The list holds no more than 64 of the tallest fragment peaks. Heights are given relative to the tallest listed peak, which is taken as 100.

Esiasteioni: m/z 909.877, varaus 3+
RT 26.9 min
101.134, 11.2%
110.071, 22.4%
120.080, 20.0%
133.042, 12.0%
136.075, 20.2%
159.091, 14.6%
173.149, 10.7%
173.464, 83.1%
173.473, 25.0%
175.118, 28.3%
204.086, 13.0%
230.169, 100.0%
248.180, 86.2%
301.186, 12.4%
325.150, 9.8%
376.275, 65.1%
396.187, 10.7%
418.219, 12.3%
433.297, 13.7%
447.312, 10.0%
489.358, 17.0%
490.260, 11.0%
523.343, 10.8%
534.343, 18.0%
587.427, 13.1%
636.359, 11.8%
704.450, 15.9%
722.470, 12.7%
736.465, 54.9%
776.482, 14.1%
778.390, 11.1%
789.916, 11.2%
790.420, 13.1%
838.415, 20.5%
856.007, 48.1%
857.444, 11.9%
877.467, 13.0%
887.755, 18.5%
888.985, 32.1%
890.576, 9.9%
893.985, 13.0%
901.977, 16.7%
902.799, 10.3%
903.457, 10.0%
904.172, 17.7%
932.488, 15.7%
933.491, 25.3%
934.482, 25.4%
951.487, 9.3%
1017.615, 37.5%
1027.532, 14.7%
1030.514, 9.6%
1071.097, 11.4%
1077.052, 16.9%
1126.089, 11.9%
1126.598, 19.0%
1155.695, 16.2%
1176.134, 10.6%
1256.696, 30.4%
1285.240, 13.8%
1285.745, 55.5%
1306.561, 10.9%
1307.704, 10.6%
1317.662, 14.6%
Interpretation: [+229.1629]-K[+229.1629]VMAEPK[+229.1629]PIATLTLEGWR
ID confidence: 0.90
Alternative assignments: none
Formula: C117[13C]12H214N27[15N]3O31S
Calculated monoisotopic mass: 2726.6126 Da
Matched intensity: 29%
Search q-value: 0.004
Taxon: Chaetomium thermophilum
Residues whose order the peaks leave open: V2-E5, P6-K7, P8-E15, G16-W17
Fragment matches: 159.09 W immonium, 175.12 y1+, 230.17 cleaved tag, 418.22 y3+, 587.43 b1+, 736.47 b7++, 776.48 b8-NH3++, 856.01 y13++, 857.44 y7-NH3+, 1017.62 b5+, 1071.10 y17++, 1155.70 b15++, 1256.70 y11+

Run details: Organism of origin: Thermochaetoides thermophila. Recorded for this sample: strain: CGMCC 3.17990; material: mycelium; medium: CCM medium; time: 3 days growth; temperature: 30, 50 and 55 °C mixed in one TMT set; fraction: 9. The digest was prepared with trypsin. Peptides were fragmented with HCD and the spectra were recorded on Q Exactive Plus.